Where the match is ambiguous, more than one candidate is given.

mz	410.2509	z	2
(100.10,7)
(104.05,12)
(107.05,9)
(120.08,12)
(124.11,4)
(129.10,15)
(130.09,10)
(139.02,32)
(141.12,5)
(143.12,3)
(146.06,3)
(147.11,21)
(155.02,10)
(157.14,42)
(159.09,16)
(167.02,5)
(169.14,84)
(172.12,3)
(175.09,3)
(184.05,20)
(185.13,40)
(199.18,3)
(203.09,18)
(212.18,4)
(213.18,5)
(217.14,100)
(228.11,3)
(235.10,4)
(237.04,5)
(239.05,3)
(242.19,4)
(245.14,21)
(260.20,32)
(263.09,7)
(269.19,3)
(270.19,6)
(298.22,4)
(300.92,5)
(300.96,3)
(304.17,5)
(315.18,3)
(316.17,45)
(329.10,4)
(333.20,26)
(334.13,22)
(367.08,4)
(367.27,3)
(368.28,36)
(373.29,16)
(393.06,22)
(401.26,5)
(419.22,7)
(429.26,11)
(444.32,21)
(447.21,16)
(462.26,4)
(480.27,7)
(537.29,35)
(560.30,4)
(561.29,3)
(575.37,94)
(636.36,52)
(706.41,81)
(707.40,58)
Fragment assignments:
147.11  y(1) +K
260.20  y(2) +L
373.29  y(3) +L
444.32  y(4) +A
575.37  y(5) +M
706.41  y(6) +M
245.14  b(2) +IM
447.21  b(4) +MA
560.30  b(5) +L
129.10  y(1)-H2O
130.09  y(1)-NH3
242.19  y(2)-H2O
217.14  a(2)
419.22  a(4)
298.22  internal ALL
316.17  internal MAL
334.13  internal MMA
429.26  internal MALL
104.05  Imm-M
Assignment: IMMALLK, probability 99%
Mods: none
Intensity explained: 46%
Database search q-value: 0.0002
Protein: ATP-dependent helicase/nuclease subunit A (addA, A0AAW9JRN0)
Position in protein: 638-644
Stretches of unproven order: none

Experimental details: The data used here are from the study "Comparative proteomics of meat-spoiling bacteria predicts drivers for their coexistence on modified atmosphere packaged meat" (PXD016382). Sample details: material: bacterial cells; medium: meat simulation medium; time: exponential growth phase. enzyme=trypsin. Mass spectrometer: Q Exactive HF-X. Fragmentation method: HCD.